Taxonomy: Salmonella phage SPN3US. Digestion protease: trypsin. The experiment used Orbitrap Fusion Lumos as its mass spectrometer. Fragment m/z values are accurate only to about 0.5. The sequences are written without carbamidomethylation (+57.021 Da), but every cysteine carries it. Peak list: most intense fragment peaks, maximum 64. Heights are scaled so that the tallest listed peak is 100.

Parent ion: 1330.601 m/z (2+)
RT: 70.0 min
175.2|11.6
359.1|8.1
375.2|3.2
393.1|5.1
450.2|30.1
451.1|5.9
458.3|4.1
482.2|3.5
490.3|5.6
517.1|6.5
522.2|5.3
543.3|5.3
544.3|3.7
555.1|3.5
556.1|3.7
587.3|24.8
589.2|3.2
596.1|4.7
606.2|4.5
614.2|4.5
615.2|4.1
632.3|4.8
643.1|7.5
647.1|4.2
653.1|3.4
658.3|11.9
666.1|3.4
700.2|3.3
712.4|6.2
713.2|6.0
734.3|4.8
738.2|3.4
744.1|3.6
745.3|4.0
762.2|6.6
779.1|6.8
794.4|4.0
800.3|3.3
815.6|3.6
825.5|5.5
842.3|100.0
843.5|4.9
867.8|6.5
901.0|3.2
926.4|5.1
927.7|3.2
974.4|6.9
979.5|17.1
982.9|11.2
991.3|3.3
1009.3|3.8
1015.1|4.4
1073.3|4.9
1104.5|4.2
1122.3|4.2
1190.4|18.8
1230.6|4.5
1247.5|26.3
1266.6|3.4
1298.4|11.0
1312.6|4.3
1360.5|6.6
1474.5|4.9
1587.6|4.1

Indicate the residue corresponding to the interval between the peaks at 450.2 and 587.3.
The gap equals 137.1 and corresponds to histidine (H), which has a residue mass of 137.1.

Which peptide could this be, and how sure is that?
GTDNEDFM(ox)FLNLGPNHPSAHGAFR - confident

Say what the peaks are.
175.2 = y1 +R | 393.1 = y3 +AF | 450.2 = y4 +G | 587.3 = y5 +H | 658.3 = y6 +A | 745.3 = y7 +S | 842.3 = y8 +P | 979.5 = y9 +H | 1190.4 = y11 +PN | 1247.5 = y12 +G | 794.4 = y15 2+ +LNL | 1015.1 = y18 2+ +FM(ox)F | 517.1 = b5 | 632.3 = b6 +D | 779.1 = b7 +F | 926.4 = b8 +M(ox) | 1073.3 = b9 +F | 375.2 = y3-H2O | 1230.6 = y12-NH3 | 614.2 = b6-H2O | 762.2 = b7-NH3 | 451.1 = y4 isotope

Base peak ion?
m/z 842.3 = y8; the last 8 residues (PSAHGAFR), charge 1+.